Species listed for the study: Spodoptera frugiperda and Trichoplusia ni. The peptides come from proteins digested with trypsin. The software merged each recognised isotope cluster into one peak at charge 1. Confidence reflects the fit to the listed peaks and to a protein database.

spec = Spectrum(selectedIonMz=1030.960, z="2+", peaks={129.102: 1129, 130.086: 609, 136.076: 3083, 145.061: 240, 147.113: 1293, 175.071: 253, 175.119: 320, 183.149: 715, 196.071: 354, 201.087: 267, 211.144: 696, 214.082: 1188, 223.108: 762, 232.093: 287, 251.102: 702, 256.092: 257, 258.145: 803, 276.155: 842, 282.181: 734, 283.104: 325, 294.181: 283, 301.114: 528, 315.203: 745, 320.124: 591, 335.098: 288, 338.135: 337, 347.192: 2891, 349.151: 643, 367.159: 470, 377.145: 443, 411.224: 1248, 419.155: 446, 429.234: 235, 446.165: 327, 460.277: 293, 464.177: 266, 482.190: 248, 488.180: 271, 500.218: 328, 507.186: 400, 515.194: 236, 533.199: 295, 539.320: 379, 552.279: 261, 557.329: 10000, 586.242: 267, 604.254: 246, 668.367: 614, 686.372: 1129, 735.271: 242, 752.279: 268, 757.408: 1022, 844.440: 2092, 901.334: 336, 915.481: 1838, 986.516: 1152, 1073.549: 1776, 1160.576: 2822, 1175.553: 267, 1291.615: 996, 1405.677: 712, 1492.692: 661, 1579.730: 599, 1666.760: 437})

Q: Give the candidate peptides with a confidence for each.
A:
- GSSYSSSNMSSAASAEPIAEK - 0.99

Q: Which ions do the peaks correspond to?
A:
- 147.113: y1+
- 276.155: y2+
- 347.192: y3+
- 460.277: y4+
- 557.329: y5+
- 686.372: y6+
- 757.408: y7+
- 844.440: y8+
- 915.481: y9+
- 986.516: y10+
- 1073.549: y11+
- 1160.576: y12+
- 1291.615: y13+
- 1492.692: y15+
- 1579.730: y16+
- 1666.760: y17+
- 145.061: b2+
- 232.093: b3+
- 482.190: b5+
- 901.334: b9+
- 129.102: y1-H2O+
- 130.086: y1-NH3+
- 258.145: y2-H2O+
- 539.320: y5-H2O+
- 668.367: y6-H2O+
- 214.082: b3-H2O+
- 377.145: b4-H2O+
- 464.177: b5-H2O+
- 752.279: b8-H2O+
- 175.071: int SS
- 183.149: int PI-CO
- 201.087: int AE
- 211.144: int PI
- 223.108: int SY-CO
- 251.102: int SY
- 282.181: int PIA
- 320.124: int SSY-H2O
- 338.135: int SSY
- 411.224: int AEPI
- 136.076: immonium Y